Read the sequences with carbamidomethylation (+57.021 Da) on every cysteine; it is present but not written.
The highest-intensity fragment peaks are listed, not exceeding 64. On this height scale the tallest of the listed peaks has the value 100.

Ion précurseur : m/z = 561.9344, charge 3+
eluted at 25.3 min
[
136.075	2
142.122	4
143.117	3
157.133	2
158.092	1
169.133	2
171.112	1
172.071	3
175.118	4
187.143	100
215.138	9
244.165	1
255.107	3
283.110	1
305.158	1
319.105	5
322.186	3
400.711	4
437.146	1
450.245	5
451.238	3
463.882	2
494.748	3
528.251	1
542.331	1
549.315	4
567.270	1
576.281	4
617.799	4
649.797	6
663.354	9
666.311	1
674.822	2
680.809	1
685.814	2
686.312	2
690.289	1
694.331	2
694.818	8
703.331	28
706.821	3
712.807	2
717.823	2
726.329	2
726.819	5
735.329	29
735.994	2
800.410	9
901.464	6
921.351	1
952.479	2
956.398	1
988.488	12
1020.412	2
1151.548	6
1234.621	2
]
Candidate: TIGNM(ox)YSTHNVQFR
Posterior probability: 99%
Molecular formula: C72H110N22O23S
Calculated monoisotopic mass: 1682.7835 Da
Error: -1.3 ppm
Explained intensity: 86%
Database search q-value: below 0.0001
Observed mass: 1682.781 Da
Residues the ladder does not order: none
Annotation: 136.075 -> immonium Y, 143.117 -> int(IG-CO), 158.092 -> y1-NH3, 171.112 -> int(IG), 172.071 -> int(GN), 175.118 -> y1, 187.143 -> a2, 215.138 -> b2, 244.165 -> a3, 305.158 -> y2-NH3, 319.105 -> int(GNM(ox)), 322.186 -> y2, 400.711 -> y6^2, 450.245 -> y3, 451.238 -> y7^2, 494.748 -> y8^2, 528.251 -> y13^3, 549.315 -> y4, 567.270 -> y9-H2O^2, 576.281 -> y9^2, 617.799 -> y10-CH4SO^2, 649.797 -> y10^2, 663.354 -> y5, 674.822 -> y11-CH4SO^2, 703.331 -> y12-CH4SO^2, 706.821 -> y11^2, 726.329 -> y12-H2O^2, 726.819 -> y12-NH3^2, 735.329 -> y12^2, 800.410 -> y6, 901.464 -> y7, 988.488 -> y8, 1151.548 -> y9

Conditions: The sample is from Caenorhabditis elegans. Sample conditions: material: embryos; treatment: heat stress (26 °C); extract: GFP-Trap immunoprecipitation. Protein cleavage by trypsin. Data were collected with HCD fragmentation on Orbitrap Exploris 480.